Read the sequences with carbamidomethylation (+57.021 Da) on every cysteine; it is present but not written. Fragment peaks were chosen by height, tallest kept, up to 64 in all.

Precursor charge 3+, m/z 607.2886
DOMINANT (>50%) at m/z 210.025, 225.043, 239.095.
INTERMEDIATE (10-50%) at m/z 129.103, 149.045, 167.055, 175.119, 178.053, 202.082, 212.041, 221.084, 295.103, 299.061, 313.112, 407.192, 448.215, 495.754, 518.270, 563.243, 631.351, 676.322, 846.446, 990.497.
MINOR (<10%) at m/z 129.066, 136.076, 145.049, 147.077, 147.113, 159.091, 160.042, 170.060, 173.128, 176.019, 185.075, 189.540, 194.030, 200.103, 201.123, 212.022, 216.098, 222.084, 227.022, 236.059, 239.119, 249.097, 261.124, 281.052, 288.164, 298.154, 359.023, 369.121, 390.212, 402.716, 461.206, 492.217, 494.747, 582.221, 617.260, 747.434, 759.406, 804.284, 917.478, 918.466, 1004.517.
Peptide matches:
  SNEQSAAQSASQIQSQR 90%
Mods: none | Precursor error: -0.9 ppm | Bond coverage: 10 of 16 | Source protein: Accessory gland protein Acp36DE (Acp36DE, Q9V3R1) | Species: Drosophila melanogaster | Measured neutral mass: 1818.844 Da
Interpreted peaks: [(846.446, "y7"), (631.351, "y5"), (518.270, "y4"), (313.112, "b3-H2O"), (175.119, "y1"), (202.082, "b2"), (1004.517, "y9"), (390.212, "y3"), (917.478, "y8"), (759.406, "y6"), (617.260, "b6")]

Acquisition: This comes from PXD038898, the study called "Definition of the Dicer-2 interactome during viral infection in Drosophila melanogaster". Sample organism: Drosophila melanogaster. Sample conditions: material: whole adult flies; extract: anti-GFP immunoprecipitate. Proteins were digested with trypsin. Acquired on Q Exactive.